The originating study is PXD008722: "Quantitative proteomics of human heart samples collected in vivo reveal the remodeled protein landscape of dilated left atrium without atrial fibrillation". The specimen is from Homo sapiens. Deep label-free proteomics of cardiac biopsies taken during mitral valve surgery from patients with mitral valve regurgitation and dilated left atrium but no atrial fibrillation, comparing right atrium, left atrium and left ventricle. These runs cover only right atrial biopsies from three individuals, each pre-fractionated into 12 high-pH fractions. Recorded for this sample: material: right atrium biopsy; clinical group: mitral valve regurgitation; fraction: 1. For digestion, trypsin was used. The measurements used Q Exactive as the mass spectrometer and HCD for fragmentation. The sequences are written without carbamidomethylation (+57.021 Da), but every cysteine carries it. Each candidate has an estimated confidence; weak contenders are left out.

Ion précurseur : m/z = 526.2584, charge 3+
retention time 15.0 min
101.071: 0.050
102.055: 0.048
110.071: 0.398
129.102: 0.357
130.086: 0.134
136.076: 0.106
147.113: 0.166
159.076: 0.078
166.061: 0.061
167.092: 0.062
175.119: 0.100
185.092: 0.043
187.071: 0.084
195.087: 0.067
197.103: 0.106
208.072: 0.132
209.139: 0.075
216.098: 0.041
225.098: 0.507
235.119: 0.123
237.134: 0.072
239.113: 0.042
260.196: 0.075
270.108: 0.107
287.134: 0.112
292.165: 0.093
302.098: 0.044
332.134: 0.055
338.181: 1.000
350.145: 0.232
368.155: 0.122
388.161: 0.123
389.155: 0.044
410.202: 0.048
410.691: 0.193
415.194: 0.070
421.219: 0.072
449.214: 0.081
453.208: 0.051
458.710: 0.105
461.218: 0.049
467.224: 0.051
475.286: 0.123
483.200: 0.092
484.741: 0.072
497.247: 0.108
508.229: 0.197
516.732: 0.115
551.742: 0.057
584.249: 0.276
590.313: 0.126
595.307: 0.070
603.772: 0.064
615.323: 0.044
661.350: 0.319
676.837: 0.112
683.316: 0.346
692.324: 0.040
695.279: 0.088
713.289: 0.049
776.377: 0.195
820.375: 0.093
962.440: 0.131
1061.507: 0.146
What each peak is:
m/z 101.071: Imm-Q
m/z 102.055: Imm-E
m/z 110.071: Imm-H
m/z 129.102: y1-H2O
m/z 130.086: y1-NH3
m/z 136.076: Imm-Y
m/z 147.113: y1
m/z 197.103: a2
m/z 225.098: b2
m/z 260.196: y2
m/z 302.098: int(GEN(+0.98))
m/z 388.161: b3
m/z 458.710: b8++
m/z 475.286: y4
m/z 497.247: y13+++
m/z 551.742: b10++
m/z 590.313: y5
m/z 595.307: y11++
m/z 615.323: b5
m/z 661.350: y6
m/z 676.837: y12++
m/z 776.377: y7
m/z 962.440: y9
m/z 1061.507: y10
Shortlist:
#1 SHYKVGEN(+0.98)ADSQIK (prob. 0.99)
Modified residues: deamidation on N8; Calculated mass: 1575.7529 Da; Precursor mass error: +0.3 ppm; Share of listed intensity explained: 43%; Bonds covered: 11 of 13; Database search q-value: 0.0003; From protein: Histone H1.0 (H1-0, P07305); Taxon: Homo sapiens; Observed mass: 1575.753 Da